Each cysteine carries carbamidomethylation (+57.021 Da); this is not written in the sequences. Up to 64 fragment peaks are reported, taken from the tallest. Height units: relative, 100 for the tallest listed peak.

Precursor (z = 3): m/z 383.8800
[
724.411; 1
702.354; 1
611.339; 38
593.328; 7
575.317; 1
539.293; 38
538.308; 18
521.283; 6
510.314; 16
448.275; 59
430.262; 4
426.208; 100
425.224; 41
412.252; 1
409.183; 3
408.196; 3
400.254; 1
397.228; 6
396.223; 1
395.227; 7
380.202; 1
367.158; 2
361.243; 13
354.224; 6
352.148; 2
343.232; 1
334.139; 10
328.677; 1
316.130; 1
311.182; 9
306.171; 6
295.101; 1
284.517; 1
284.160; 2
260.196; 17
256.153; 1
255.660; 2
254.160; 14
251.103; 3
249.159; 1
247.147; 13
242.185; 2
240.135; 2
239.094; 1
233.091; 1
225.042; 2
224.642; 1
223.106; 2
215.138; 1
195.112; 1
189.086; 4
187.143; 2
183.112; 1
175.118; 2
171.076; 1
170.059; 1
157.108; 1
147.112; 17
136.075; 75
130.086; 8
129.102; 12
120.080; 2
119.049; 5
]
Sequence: RPGN[Deamidated]IYSTLK - 99%
Molecular formula: C51H84N14O16 | Precursor error: -0.7 ppm | Explained intensity: 76% | Protein match: Raftlin (RFTN1, Q14699) | Location: 15-24 | Protein's organism: Homo sapiens
Peak labels:
[
724.411; 1 ?
702.354; 1 b6
611.339; 38 y5
593.328; 7 y5-H2O
575.317; 1 prec++
539.293; 38 b5
538.308; 18 ?
521.283; 6 b5-H2O
510.314; 16 ?
448.275; 59 y4
430.262; 4 y4-H2O
426.208; 100 b4
425.224; 41 ?
412.252; 1 ?
409.183; 3 b4-NH3
408.196; 3 b4-H2O
400.254; 1 ?
397.228; 6 ?
396.223; 1 ?
395.227; 7 ?
380.202; 1 ?
367.158; 2 ?
361.243; 13 y3
354.224; 6 ?
352.148; 2 YST internal
343.232; 1 y3-H2O
334.139; 10 YST-H2O internal
328.677; 1 ?
316.130; 1 ?
311.182; 9 b3
306.171; 6 y5++
295.101; 1 ?
284.517; 1 ?
284.160; 2 ?
260.196; 17 y2
256.153; 1 ?
255.660; 2 ?
254.160; 14 b2
251.103; 3 YS internal
249.159; 1 ?
247.147; 13 ?
242.185; 2 y2-H2O
240.135; 2 ?
239.094; 1 ?
233.091; 1 YS-H2O internal
225.042; 2 ?
224.642; 1 y4++
223.106; 2 YS-CO internal
215.138; 1 TL internal
195.112; 1 ?
189.086; 4 ST internal
187.143; 2 TL-CO internal
183.112; 1 ?
175.118; 2 ?
171.076; 1 ST-H2O internal
170.059; 1 ?
157.108; 1 ?
147.112; 17 y1
136.075; 75 immonium Y
130.086; 8 y1-NH3
129.102; 12 y1-H2O
120.080; 2 ?
119.049; 5 ?
]

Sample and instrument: The sample analysed here came from Homo sapiens. enzyme=trypsin. The experiment used HCD for fragmentation.